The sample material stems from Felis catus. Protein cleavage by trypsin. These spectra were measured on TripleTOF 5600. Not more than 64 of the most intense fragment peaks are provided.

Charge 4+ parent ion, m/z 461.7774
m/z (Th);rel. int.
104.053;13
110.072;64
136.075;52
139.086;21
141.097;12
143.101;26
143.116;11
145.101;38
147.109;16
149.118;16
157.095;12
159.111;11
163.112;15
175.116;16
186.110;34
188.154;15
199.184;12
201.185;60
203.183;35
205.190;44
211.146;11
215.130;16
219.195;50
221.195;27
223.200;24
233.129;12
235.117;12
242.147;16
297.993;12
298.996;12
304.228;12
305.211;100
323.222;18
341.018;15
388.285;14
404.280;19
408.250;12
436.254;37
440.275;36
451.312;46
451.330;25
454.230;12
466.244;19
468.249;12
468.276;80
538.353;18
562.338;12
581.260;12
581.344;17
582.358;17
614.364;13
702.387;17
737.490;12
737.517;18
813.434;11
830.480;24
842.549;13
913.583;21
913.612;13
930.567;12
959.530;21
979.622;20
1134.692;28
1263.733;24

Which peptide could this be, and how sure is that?
[iTRAQ8plex]-YLESVRPLMK[iTRAQ8plex] 0.98

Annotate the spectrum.
451.312 = y1; 582.358 = y2; 1134.692 = y7; 1263.733 = y8; 468.276 = b1; 440.275 = a1; 104.053 = imm M; 136.075 = imm Y; 305.211 = whole tag

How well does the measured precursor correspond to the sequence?
That is an error of -2.5 ppm, since the calculated m/z is 461.7786.